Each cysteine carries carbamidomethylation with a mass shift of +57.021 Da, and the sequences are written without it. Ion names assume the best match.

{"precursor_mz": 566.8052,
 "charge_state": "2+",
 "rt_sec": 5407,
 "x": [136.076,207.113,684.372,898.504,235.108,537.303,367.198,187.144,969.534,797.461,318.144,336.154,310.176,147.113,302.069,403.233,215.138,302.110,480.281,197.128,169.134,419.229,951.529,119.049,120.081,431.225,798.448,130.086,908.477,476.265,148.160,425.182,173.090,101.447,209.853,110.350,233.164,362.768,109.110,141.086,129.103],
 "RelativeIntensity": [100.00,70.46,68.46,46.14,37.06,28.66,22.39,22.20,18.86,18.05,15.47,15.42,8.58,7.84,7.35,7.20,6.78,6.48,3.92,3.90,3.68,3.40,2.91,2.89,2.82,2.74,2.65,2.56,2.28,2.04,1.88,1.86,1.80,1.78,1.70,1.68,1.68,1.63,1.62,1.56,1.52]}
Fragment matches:
| m/z | ion |
|---|---|
| 136.076 | imm Y |
| 207.113 | a(2) |
| 684.372 | y(6) |
| 898.504 | y(8) |
| 235.108 | b(2) |
| 537.303 | y(5) |
| 367.198 | y(3) |
| 187.144 | internal TI-CO |
| 969.534 | y(9) |
| 797.461 | y(7) |
| 318.144 | b(3)-H2O |
| 336.154 | b(3) |
| 310.176 | y(2) |
| 147.113 | y(1) |
| 215.138 | internal TI |
| 480.281 | y(4) |
| 197.128 | internal TI-H2O |
| 419.229 | internal TIFG |
| 951.529 | y(9)-H2O |
| 120.081 | imm F |
| 431.225 | b(4)-H2O |
| 130.086 | y(1)-NH3 |
| 476.265 | y(9)-H2O++ |
| 173.090 | internal AT |
| 129.103 | y(1)-H2O |
Peptide call: YATIFGIGYK - very high
Matched intensity: 91%; Precursor neutral mass: 1131.596 Da

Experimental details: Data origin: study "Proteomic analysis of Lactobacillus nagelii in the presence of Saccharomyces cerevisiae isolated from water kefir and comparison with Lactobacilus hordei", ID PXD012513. Sample details: organism: Liquorilactobacillus hordei; strain: TMW 1.1822; material: whole culture cells; treatment: none (single culture); time: 10 hour; medium: water kefir medium. The proteins underwent trypsin digestion. Fragmentation by HCD; spectra measured on Q Exactive HF.